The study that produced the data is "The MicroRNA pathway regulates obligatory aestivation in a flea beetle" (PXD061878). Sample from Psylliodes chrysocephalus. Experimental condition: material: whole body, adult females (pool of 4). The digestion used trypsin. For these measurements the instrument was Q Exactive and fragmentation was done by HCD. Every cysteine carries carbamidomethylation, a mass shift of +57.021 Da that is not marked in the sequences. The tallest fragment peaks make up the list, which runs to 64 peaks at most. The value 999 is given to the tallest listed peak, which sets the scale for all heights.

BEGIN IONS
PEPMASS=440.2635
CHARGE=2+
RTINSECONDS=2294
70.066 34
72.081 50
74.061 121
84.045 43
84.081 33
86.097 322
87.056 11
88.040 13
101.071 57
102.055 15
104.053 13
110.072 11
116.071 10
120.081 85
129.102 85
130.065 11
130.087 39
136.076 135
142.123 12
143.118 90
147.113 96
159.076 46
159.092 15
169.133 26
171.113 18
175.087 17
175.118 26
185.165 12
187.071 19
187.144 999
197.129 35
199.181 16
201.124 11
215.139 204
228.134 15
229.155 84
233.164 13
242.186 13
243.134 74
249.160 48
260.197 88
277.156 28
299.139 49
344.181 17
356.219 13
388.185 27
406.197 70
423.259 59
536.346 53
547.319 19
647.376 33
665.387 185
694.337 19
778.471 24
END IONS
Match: TLELYLK (confident)
Modifications: none
Monoisotopic mass: 878.5113 Da
Error: +1.3 ppm
Cleavages seen: 6 of 6
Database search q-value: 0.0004
Fragment ions: a1 (74.061), Imm-E-H2O (84.045), Imm-K-NH3 (84.081), Imm-L/I (86.097), Imm-E (102.055), y1-H2O (129.102), y1-NH3 (130.087), Imm-Y (136.076), y1 (147.113), a2 (187.144), b2-H2O (197.129), b2 (215.139), y2-H2O (242.186), internal LE (243.134), internal LY-CO (249.160), y2 (260.197), internal LY (277.156), b3 (344.181), internal LEL (356.219), internal ELY-H2O (388.185), internal ELY (406.197), y3 (423.259), y4 (536.346), y5-H2O (647.376), y5 (665.387), y6 (778.471)